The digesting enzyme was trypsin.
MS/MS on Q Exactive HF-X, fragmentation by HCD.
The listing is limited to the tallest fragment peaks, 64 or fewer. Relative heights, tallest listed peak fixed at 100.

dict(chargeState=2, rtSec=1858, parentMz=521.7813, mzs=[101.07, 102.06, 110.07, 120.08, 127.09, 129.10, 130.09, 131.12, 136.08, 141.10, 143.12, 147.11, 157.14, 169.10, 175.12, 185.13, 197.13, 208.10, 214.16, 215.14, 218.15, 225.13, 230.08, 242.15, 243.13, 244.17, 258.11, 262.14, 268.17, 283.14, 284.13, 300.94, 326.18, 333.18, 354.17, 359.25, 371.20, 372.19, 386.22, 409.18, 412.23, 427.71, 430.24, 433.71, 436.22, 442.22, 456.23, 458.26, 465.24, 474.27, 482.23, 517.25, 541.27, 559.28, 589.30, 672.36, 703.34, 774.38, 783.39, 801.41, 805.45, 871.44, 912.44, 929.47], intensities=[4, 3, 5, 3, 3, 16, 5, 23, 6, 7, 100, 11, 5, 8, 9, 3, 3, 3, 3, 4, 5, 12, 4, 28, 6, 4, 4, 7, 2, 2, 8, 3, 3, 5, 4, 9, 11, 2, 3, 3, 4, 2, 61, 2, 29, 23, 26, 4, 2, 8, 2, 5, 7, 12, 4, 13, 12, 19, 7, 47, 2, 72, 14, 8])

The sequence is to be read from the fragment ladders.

The precursor appears at m/z 521.7813 with charge 2+; its neutral mass is 1041.548 Da.

y ladder from the C-terminus, baseline water + proton = 19.018:
y1 147.11: +128.09 = K
y2 262.14: +115.03 = D
y3 333.18: +71.04 = A
y4 430.24: +97.06 = P
y5 559.28: +129.04 = E
y6 672.36: +113.08 = L/I
y7 801.41: +129.05 = E
y8 929.47: +128.06 = Q
Last y ion to whole peptide (MH+): 113.09 = L/I

We read the b series from the N-terminus, starting from a proton (1.007):
b2 242.15: +241.14 = a gap that could be L/I + Q
b3 371.20: +129.05 = E

For the matched peptide, IQEIEPADK, the calculated mass is 1041.534 Da. These steps cannot tell L from I.

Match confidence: high
What each peak is: [(101.07, "imm Q"), (102.06, "imm E"), (129.10, "y1-H2O"), (130.09, "y1-NH3"), (147.11, "y1"), (214.16, "a2"), (225.13, "b2-NH3"), (242.15, "b2"), (262.14, "y2"), (284.13, "int(PAD)"), (333.18, "y3"), (354.17, "b3-NH3"), (371.20, "b3"), (412.23, "y4-H2O"), (430.24, "y4"), (456.23, "y8-H2O 2+"), (465.24, "y8 2+"), (541.27, "y5-H2O"), (559.28, "y5"), (672.36, "y6"), (783.39, "y7-H2O"), (801.41, "y7"), (912.44, "y8-NH3"), (929.47, "y8")]